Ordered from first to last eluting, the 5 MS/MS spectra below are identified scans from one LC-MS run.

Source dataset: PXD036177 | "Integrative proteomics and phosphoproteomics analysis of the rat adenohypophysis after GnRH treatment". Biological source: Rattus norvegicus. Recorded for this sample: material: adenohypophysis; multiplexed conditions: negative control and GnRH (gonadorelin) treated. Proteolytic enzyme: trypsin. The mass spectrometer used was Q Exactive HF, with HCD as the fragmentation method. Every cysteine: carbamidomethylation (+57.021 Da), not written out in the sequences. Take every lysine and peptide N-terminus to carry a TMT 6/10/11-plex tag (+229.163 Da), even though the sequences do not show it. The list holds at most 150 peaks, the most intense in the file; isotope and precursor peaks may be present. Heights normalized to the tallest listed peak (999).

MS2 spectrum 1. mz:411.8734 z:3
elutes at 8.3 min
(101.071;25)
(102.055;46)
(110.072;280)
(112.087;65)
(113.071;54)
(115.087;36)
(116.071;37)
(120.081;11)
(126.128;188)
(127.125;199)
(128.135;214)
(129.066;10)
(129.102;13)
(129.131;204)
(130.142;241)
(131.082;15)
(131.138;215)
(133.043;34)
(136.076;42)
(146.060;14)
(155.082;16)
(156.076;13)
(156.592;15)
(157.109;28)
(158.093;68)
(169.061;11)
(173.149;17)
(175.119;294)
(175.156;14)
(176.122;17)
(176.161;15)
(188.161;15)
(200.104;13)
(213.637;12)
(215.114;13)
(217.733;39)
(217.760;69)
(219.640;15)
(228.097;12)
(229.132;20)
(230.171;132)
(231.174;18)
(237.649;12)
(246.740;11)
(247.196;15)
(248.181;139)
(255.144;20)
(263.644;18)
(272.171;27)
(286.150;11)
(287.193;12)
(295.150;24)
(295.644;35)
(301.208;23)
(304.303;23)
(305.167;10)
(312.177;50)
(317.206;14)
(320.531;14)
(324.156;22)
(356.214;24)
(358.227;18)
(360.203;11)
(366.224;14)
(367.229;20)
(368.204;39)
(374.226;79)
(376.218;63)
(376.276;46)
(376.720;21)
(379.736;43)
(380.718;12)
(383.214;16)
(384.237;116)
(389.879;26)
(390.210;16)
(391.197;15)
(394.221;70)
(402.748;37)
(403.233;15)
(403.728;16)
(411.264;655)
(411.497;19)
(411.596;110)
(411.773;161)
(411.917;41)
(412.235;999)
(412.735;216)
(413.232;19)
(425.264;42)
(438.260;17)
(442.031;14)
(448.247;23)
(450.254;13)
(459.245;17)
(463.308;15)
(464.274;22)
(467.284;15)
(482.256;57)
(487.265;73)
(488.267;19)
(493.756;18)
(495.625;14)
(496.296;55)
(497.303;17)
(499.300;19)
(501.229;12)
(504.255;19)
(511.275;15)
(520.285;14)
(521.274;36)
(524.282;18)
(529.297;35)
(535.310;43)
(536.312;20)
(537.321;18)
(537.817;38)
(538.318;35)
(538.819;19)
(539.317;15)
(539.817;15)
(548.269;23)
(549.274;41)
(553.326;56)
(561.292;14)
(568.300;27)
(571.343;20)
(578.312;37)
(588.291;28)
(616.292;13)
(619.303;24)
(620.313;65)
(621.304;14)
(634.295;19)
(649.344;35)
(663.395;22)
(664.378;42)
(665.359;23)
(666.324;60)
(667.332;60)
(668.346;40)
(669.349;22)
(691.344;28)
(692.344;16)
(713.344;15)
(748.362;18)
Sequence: GSM(+15.99)CGALHR
ID confidence: very high
Alternative assignments: n/a
Share of listed intensity explained: 33%
What each peak is:
- y1, 175.12
- y2, 312.18
- y2 2+, 156.59
- y3, 425.26
- y4, 496.30
- y5, 553.33
- y6, 713.34
- b1, 287.19
- b2, 374.23
- y1-H2O, 157.11
- y1-NH3, 158.09
- y2-NH3, 295.15
- b2-H2O, 356.21
- Imm-H, 110.07
- Imm-R-NH3, 112.09
- Imm-C(cam), 133.04
- cleaved tag, 230.17
- reporter, 126.13
- reporter, 127.13
- reporter, 128.14
- reporter, 129.13
- reporter, 130.14
- reporter, 131.14
- y1 13C, 176.12
- cleaved tag 13C, 231.17
- y4 13C, 497.30

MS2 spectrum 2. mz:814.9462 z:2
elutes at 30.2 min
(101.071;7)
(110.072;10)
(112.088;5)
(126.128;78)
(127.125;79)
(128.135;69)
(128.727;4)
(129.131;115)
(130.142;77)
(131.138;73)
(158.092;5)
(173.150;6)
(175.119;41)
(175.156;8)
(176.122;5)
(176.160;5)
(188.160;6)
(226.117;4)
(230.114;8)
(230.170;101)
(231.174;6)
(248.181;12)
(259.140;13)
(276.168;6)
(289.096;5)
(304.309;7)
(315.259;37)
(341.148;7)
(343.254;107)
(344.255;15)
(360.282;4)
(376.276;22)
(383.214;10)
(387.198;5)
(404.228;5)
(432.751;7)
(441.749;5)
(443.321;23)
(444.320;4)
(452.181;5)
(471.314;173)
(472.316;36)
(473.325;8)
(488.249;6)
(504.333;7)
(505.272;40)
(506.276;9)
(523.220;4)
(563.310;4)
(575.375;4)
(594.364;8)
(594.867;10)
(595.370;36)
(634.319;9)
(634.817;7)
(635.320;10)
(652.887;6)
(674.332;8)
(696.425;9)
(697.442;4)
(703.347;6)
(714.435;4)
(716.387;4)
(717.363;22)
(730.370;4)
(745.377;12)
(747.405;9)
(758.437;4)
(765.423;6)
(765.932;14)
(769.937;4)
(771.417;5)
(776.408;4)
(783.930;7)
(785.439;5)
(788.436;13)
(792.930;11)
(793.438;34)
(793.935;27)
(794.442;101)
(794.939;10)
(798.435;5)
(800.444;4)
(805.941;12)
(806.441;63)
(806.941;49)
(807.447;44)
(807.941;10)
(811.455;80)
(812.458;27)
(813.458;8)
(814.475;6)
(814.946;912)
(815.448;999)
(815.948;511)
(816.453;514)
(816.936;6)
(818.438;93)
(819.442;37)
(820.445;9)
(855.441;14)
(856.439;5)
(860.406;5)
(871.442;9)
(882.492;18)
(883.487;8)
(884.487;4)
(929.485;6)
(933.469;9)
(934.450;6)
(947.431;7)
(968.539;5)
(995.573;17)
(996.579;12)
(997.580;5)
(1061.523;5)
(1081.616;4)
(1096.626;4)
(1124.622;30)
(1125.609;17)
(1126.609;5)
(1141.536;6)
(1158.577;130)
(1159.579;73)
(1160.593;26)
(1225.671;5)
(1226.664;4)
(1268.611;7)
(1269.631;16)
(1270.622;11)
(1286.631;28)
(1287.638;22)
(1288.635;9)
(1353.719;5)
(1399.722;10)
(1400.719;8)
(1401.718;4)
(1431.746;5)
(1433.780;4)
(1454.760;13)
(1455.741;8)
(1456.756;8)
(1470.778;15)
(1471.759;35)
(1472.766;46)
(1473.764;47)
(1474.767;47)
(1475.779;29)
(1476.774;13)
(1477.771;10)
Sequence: LQPQDALETQTR
ID confidence: very high
Alternative assignments: n/a
Share of listed intensity explained: 86%
What each peak is:
- y1, 175.12
- y2, 276.17
- y3, 404.23
- y4, 505.27
- y5, 634.32
- y6, 747.41
- y7, 818.44
- y8, 933.47
- y9, 1061.52
- y10, 1158.58
- y11, 1286.63
- b1, 343.25
- b2, 471.31
- b4, 696.43
- b5, 811.46
- b6, 882.49
- b7, 995.57
- b8, 1124.62
- b9, 1225.67
- b10, 1353.72
- b11, 1454.76
- y1-NH3, 158.09
- y2-NH3, 259.14
- y3-NH3, 387.20
- y4-NH3, 488.25
- y6-NH3, 730.37
- y7-H2O, 800.44
- y10-NH3, 1141.54
- y11-H2O, 1268.61
- y11-NH3, 1269.63
- y11-NH3 2+, 635.32
- b5-H2O, 793.44
- b5-NH3, 794.44
- a1, 315.26
- a2, 443.32
- a8, 1096.63
- precursor-H2O 2+, 805.94
- precursor-NH3 2+, 806.44
- precursor 2+, 814.95
- int. QP, 226.12
- int. TQ, 230.11
- int. PQD, 341.15
- Imm-Q, 101.07
- Imm-R-NH3, 112.09
- cleaved tag, 230.17
- reporter, 126.13
- reporter, 127.13
- reporter, 128.14
- reporter, 129.13
- reporter, 130.14
- reporter, 131.14
- y1 13C, 176.12
- cleaved tag 13C, 231.17
- b1 13C, 344.26
- a2 13C, 444.32
- b2 13C, 472.32
- y4 13C, 506.28
- precursor-NH3 2+ 13C, 806.94
- precursor-NH3 2+ 13C2, 807.45
- precursor-NH3 2+ 13C3, 807.94
- b5 13C, 812.46
- b5 13C2, 813.46
- precursor 2+ 13C, 815.45
- precursor 2+ 13C2, 815.95
- precursor 2+ 13C3, 816.45
- y7 13C, 819.44
- y7 13C2, 820.45
- b7 13C, 996.58
- b7 13C2, 997.58
- y10 13C, 1159.58
- b9 13C, 1226.66
- y11 13C, 1287.64
- y11 13C2, 1288.64

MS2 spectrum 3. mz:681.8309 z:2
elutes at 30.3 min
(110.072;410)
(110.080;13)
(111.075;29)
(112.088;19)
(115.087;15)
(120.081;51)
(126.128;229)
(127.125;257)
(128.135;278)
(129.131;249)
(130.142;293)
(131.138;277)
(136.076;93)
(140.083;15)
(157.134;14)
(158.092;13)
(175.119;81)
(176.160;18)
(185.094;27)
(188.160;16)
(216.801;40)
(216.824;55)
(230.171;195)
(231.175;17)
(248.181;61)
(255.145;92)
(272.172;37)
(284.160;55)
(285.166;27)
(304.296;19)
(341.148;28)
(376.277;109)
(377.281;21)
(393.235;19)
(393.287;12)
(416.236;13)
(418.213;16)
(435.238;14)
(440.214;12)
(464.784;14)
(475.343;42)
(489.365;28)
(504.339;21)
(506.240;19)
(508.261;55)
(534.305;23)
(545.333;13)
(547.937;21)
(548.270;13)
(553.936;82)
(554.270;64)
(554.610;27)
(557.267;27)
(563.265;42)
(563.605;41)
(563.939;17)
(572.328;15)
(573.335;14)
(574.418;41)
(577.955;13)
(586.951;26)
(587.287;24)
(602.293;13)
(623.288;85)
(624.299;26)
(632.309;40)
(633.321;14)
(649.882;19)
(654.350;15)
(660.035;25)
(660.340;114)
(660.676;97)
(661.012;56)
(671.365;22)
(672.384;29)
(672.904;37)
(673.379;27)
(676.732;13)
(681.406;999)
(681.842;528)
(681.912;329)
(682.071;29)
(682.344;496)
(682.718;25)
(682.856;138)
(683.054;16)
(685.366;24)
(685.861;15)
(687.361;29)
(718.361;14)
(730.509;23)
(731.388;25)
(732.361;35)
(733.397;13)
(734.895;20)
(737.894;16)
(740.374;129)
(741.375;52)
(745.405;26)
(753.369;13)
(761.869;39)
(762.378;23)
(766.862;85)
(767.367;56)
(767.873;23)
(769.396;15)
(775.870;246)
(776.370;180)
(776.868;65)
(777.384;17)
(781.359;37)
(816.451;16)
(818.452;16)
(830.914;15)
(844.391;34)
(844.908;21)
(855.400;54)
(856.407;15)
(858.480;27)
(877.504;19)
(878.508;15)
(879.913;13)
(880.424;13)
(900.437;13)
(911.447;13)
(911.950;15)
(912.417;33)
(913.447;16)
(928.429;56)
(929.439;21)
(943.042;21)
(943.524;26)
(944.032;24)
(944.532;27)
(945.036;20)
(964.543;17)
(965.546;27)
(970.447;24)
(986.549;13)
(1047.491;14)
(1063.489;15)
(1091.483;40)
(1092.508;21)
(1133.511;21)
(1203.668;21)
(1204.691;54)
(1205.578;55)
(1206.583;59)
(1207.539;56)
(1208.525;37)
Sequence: YDDGTFYPR
ID confidence: very high
Alternative assignments: n/a
Share of listed intensity explained: 30%
What each peak is:
- y1, 175.12
- y2, 272.17
- y3, 435.24
- y6, 740.37
- y7, 855.40
- b1, 393.24
- b2, 508.26
- b3, 623.29
- b5, 781.36
- b6, 928.43
- b7, 1091.48
- y1-NH3, 158.09
- y2-NH3, 255.15
- y3-NH3, 418.21
- a6, 900.44
- a7, 1063.49
- Imm-R-NH3, 112.09
- Imm-F, 120.08
- Imm-Y, 136.08
- cleaved tag, 230.17
- reporter, 126.13
- reporter, 127.13
- reporter, 128.14
- reporter, 129.13
- reporter, 130.14
- reporter, 131.14
- cleaved tag 13C, 231.18
- y6 13C, 741.38
- y7 13C, 856.41
- b6 13C, 929.44

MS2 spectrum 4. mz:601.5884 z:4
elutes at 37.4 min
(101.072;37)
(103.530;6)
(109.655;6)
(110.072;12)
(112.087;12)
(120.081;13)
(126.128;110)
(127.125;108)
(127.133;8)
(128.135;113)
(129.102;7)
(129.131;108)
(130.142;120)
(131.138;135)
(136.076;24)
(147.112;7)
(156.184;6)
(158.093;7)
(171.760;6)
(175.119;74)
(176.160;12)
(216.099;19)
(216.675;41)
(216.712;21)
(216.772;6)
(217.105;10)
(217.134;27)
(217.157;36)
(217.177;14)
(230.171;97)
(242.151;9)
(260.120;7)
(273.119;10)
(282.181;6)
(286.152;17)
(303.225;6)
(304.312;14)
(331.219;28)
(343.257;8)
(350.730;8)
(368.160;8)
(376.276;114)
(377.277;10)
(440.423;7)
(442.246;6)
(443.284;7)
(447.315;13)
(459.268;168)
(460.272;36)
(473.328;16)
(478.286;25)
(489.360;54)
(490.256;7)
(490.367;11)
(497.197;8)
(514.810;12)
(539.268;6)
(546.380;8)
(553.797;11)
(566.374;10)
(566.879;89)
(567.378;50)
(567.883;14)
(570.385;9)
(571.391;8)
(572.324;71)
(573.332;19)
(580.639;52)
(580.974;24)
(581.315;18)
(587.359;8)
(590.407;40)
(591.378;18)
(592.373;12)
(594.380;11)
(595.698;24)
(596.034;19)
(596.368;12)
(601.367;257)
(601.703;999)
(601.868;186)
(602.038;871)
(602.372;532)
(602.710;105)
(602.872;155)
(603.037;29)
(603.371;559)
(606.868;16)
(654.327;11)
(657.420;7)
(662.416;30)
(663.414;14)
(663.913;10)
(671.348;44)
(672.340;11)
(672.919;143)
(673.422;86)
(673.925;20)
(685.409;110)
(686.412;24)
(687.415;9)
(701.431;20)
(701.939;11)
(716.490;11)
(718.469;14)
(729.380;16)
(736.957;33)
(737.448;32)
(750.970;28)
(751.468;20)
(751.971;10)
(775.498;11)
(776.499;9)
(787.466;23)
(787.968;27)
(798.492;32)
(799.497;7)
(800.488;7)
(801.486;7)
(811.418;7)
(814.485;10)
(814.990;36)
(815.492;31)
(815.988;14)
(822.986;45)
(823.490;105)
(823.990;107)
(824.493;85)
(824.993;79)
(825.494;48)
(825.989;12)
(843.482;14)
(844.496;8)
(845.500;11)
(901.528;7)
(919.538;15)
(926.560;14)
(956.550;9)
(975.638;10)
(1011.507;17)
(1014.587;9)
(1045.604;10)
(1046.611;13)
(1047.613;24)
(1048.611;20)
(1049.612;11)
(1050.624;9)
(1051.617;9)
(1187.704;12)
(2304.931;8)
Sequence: AAAELLQSQGSQAGGSQTLK
ID confidence: very high
Alternative assignments: n/a
Share of listed intensity explained: 18%
What each peak is:
- y1, 376.28
- y2, 489.36
- y3, 590.41
- y4, 718.47
- y7, 919.54
- b3, 443.28
- b4, 572.32
- b5, 685.41
- b6, 798.49
- b7, 926.56
- y4-H2O 2+, 350.73
- y6-NH3, 845.50
- y7-H2O, 901.53
- Imm-Q, 101.07
- cleaved tag, 230.17
- reporter, 126.13
- reporter, 127.13
- reporter, 127.13
- reporter, 128.14
- reporter, 129.13
- reporter, 130.14
- reporter, 131.14
- y1 13C, 377.28
- y2 13C, 490.37
- b4 13C, 573.33
- b5 13C, 686.41
- b5 13C2, 687.42
- b6 13C, 799.50

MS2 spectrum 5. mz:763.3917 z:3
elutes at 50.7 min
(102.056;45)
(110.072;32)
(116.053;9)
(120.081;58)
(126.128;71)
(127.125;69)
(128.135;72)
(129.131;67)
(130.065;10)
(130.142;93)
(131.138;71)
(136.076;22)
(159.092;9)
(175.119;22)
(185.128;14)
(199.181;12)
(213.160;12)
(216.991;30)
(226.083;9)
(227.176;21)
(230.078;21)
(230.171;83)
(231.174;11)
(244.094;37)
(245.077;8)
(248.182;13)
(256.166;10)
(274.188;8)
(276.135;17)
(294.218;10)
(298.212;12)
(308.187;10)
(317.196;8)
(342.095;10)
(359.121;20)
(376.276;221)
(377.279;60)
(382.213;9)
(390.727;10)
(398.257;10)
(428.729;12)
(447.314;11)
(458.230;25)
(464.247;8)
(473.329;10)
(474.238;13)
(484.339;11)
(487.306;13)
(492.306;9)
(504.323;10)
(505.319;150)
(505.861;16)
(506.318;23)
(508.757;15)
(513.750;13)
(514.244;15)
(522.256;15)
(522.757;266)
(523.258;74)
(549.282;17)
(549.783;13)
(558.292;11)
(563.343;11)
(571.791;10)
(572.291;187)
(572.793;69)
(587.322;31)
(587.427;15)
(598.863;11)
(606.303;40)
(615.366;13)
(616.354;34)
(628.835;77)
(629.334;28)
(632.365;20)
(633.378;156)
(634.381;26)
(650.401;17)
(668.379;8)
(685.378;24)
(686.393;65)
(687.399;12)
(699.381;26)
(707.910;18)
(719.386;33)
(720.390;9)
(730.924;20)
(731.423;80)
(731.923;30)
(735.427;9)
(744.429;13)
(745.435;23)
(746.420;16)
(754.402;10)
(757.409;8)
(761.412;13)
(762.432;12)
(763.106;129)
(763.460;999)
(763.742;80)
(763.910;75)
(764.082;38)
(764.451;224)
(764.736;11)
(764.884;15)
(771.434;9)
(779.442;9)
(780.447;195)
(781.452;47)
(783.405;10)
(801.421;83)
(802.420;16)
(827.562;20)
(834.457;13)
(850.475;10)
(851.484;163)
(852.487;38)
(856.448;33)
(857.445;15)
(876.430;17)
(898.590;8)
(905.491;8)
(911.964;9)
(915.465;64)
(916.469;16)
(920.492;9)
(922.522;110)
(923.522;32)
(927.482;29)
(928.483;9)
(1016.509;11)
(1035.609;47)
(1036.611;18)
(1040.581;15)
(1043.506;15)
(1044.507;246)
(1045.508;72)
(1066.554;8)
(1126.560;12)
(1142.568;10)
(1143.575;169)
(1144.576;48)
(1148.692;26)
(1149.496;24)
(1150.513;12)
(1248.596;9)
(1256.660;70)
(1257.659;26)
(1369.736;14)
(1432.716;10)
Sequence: MASLEDASDVLAHIGTCLR
ID confidence: high
Alternative assignments: n/a
Share of listed intensity explained: 15%
What each peak is:
- y1, 175.12
- y4, 549.28
- y5, 606.30
- y6, 719.39
- y7, 856.45
- y7 2+, 428.73
- y8, 927.48
- y8 2+, 464.25
- y9, 1040.58
- b4, 632.37
- b5, 761.41
- b6, 876.43
- b10, 1248.60
- b12, 1432.72
- b16-H2O 2+, 911.96
- precursor 2+, 1144.58
- Imm-E, 102.06
- Imm-H, 110.07
- cleaved tag, 230.17
- reporter, 126.13
- reporter, 127.13
- reporter, 128.14
- reporter, 129.13
- reporter, 130.14
- reporter, 131.14
- cleaved tag 13C, 231.17
- y6 13C, 720.39
- y7 13C, 857.45
- y8 13C, 928.48